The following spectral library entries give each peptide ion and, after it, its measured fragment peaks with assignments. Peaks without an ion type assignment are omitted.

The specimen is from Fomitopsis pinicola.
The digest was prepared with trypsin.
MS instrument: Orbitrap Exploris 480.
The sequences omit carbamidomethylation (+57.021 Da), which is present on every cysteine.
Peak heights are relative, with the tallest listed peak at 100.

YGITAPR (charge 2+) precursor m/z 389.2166
(129.11;10) "Imm-R"
(136.08;100) "Imm-Y"
(158.09;13) "y1-17"
(175.12;58) "y1"
(193.10;9) "a2"
(221.09;11) "b2"
(255.15;13) "y2-17"
(272.17;8) "y2"
(343.21;9) "y3"
(444.26;56) "y4"
(557.34;12) "y5"
(614.36;56) "y6"
Confidence: 0.99

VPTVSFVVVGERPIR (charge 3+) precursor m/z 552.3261
(120.08;20) "Imm-F"
(169.13;15) "a2"
(175.12;41) "y1"
(197.13;10) "b2"
(512.82;15) "y9^2"
(629.87;55) "y11^2"
(630.37;69) "y11^2 13C"
(670.39;29) "y5"
(679.41;44) "y12^2"
(729.93;100) "y13^2"
(778.46;22) "y14^2"
Confidence: 0.99

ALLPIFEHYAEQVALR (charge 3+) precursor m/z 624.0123
(120.08;36) "Imm-F"
(157.13;93) "a2"
(175.12;17) "y1"
(183.15;60) "int(LP-28)"
(185.13;100) "b2"
(211.14;24) "int(LP)"
(358.21;16) "y6^2"
(414.18;23) "int(FEH)"
(543.79;26) "y9^2"
(586.37;25) "y5"
(681.84;30) "y11^2"
(738.39;16) "y12^2"
(786.44;50) "y7"
(786.91;54) "y13^2"
(787.42;72) "y13^2 13C"
(949.51;73) "y8"
(1086.57;52) "y9"
Confidence: 0.99

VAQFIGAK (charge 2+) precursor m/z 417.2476
(120.08;17) "Imm-F"
(129.10;56) "y1-18"
(143.12;100) "a2"
(147.11;31) "y1"
(171.11;65) "b2"
(200.10;25) "int(AQ)"
(201.12;11) "y2-17"
(218.15;19) "y2"
(275.17;72) "y3"
(347.17;21) "int(AQF)"
(388.25;44) "y4"
(535.33;53) "y5"
(646.36;54) "y6-17"
(663.38;44) "y6"
(734.42;75) "y7"
Confidence: 0.99